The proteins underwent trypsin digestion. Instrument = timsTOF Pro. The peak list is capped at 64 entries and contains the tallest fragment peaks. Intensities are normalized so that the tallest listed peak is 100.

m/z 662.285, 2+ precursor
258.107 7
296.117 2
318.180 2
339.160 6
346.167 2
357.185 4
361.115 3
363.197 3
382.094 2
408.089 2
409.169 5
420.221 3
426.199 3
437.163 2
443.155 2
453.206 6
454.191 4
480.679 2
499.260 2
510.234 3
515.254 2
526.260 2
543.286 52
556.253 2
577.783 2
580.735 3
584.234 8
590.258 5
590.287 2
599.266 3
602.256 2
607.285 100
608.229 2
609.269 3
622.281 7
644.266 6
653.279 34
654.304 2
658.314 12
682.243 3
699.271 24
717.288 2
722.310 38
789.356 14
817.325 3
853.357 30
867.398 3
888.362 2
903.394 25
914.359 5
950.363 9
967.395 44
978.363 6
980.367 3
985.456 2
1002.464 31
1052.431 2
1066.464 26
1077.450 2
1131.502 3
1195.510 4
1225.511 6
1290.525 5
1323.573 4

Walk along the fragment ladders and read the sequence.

The precursor's neutral mass is 1322.555 Da, given m/z 662.285 and charge 2+.

The y-ion series, read from the C-terminus, with a start of 19.018 (water plus a proton):
y 363.197: +344.179 = residues left unassigned
y 510.234: +147.037 = M(+15.99)
y 607.285: +97.051 = P
y 722.310: +115.025 = D
y 853.357: +131.047 = M
y 967.395: +114.038 = N
y 1066.464: +99.069 = V
y 1195.510: +129.046 = E
Last y ion to MH+: 128.05 = Q

b-ion series, N-terminus onward, starting at 1.007 (a proton):
b2 258.107: +257.100 = a gap (could be A + W, or C(+57.02) + P, or E + Q, in either order)
b 602.256: +344.149 = residues left unassigned
b 717.288: +115.032 = D

What the steps support is QEVNMDPM[Oxidation][gap 344.179]; they leave the rest open.

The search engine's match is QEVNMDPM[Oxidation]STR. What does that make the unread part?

344.179: STR, 344.181 by calculation
The peptide's calculated mass is 1322.559 Da.

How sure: 0.99
Peak annotations:
363.197,y3
510.234,y4
607.285,y5
722.310,y6
853.357,y7
967.395,y8
1066.464,y9
1195.510,y10
258.107,b2
602.256,b5
717.288,b6
346.167,y3-NH3
543.286,y5-CH4SO
590.258,y5-NH3
658.314,y6-CH4SO
789.356,y7-CH4SO
903.394,y8-CH4SO
950.363,y8-NH3
1002.464,y9-CH4SO
1131.502,y10-CH4SO
339.160,b3-H2O
453.206,b4-H2O
454.191,b4-NH3
699.271,b6-H2O
653.279,precursor-H2O^2
361.115,internal-NMD